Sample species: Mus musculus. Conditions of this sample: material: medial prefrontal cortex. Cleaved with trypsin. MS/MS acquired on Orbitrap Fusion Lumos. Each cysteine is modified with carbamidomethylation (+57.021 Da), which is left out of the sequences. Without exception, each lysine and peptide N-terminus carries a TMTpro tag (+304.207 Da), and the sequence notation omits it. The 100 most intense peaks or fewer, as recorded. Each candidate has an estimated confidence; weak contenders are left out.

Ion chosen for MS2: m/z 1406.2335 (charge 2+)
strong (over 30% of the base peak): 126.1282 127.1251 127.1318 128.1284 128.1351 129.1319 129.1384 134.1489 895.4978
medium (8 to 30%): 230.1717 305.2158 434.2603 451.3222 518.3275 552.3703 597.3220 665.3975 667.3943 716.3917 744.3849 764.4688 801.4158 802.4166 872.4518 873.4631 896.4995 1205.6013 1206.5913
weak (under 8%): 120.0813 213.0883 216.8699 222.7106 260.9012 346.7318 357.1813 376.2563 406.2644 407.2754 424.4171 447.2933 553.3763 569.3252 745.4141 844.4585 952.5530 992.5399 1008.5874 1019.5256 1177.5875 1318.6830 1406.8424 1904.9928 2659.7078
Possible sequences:
1) EYFGAFGEIENIELPMDTK (0.99)
Theoretical neutral mass: 2810.4334 Da; Precursor mass error: +6.8 ppm; Matched intensity: 87%; Bond coverage: 13 of 18; Source protein: Heterogeneous nuclear ribonucleoprotein D-like (Hnrnpdl, Q9Z130); Organism: Mus musculus
Peaks accounted for: 120.0813: imm(F); 126.1282: reporter; 127.1251: reporter; 127.1318: reporter; 128.1284: reporter; 128.1351: reporter; 129.1319: reporter; 129.1384: reporter; 134.1489: reporter; 305.2158: whole tag; 357.1813: int IEN; 406.2644: a1; 434.2603: b1; 451.3222: y1; 552.3703: y2; 553.3763: y2 iso1; 569.3252: a2; 597.3220: b2; 667.3943: y3; 716.3917: a3; 744.3849: b3; 801.4158: b4; 802.4166: b4 iso1; 844.4585: a5; 872.4518: b5; 873.4631: b5 iso1; 895.4978: y5; 896.4995: y5 iso1; 1008.5874: y6; 1019.5256: b6; 1177.5875: a8; 1205.6013: b8; 1318.6830: b9